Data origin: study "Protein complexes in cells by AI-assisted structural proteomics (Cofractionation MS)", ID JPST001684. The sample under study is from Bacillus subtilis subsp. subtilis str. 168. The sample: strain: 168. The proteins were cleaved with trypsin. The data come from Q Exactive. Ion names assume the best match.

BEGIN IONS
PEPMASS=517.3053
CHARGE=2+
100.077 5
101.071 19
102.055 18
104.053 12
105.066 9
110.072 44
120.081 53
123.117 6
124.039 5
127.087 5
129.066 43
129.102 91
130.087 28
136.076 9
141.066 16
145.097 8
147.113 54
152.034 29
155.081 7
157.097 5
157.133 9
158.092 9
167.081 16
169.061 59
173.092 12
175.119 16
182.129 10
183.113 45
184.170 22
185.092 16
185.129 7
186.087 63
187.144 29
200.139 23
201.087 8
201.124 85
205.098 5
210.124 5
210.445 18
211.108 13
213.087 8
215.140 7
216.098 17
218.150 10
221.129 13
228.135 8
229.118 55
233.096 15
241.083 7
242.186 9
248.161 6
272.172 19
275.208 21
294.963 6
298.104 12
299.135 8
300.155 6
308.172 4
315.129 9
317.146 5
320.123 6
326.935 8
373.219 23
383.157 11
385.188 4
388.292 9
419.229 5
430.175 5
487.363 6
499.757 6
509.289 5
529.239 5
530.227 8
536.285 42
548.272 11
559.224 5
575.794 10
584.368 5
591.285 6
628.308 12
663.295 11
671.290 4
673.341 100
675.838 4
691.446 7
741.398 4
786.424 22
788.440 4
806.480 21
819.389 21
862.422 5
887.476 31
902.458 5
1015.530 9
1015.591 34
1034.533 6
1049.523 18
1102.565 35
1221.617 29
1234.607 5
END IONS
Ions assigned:
129.10 y1-H2O
147.11 y1
120.08 immonium F
130.09 y1-NH3
200.14 a2
806.48 y7
275.21 y2
101.07 a1
211.11 b2-NH3
628.31 b6-H2O
383.16 b4-NH3
388.29 y3
530.23 b5-NH3
228.14 b2
691.45 y6
487.36 y4
210.12 b2-H2O
529.24 b5-H2O
741.40 b7-H2O
Potential peptides:
1. QVDGFVIKK (very high)
Mods: none | Formula: C48H80N12O13 | Calculated mass: 1032.5968 Da | Precursor error: -0.7 ppm | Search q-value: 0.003 | Source protein: Aconitate hydratase A (citB, P09339) | Protein positions: 59-67 | Organism: Bacillus subtilis | Measured neutral mass: 1032.596 Da | Residues whose order the peaks leave open: Q1-V2, G4-F5